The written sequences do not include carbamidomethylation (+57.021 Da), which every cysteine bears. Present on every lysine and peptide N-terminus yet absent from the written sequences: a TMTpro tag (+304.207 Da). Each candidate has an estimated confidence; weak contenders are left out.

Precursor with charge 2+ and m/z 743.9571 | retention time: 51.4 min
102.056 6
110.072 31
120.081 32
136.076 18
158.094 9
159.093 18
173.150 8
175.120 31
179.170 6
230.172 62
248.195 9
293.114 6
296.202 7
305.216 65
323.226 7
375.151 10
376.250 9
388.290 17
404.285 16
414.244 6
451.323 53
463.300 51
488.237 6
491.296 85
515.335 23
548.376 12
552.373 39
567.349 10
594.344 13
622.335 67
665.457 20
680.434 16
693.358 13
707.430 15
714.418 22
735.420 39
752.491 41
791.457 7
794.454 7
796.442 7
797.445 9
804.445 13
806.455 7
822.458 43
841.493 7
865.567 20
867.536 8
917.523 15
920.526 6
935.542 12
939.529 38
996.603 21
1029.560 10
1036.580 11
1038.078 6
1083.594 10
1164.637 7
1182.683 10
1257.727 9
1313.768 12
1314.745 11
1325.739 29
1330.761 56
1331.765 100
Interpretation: WMLSLTK (0.99)
Modified residues: only the fixed ones | Elemental formula: C57[13C]14H117N11[15N]4O16S | Monoisotopic mass: 1485.8875 Da | Error: +8.2 ppm | Matched intensity: 47% | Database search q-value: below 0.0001 | Species: Mus musculus | Measured neutral mass: 1485.900 Da
Ions assigned:
b1: 491.30
b2: 622.34
tag ion: 305.22
y1: 451.32
a1: 463.30
b4: 822.46
y4: 752.49
b3: 735.42
y2: 552.37
y6: 996.60
y3: 665.46
y5: 865.57
imm W: 159.09
a3: 707.43
b5-H2O: 917.52
a2: 594.34
b4-H2O: 804.45
b5: 935.54
b6: 1036.58
a4: 794.45

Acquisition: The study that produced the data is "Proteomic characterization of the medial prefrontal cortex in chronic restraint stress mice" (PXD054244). In terms of species, the sample is from Mus musculus. Chronic restraint stress was used to model depression in mice, and proteins of the medial prefrontal cortex were compared between stressed and control mice by TMT-labelled quantitative proteomics. Differential proteins were analysed for functional enrichment, pointing to synaptic function, autophagy and Wnt2b/beta-catenin signalling. Conditions of this sample: material: medial prefrontal cortex. Proteins were digested with trypsin. The measurements were made on Orbitrap Fusion Lumos.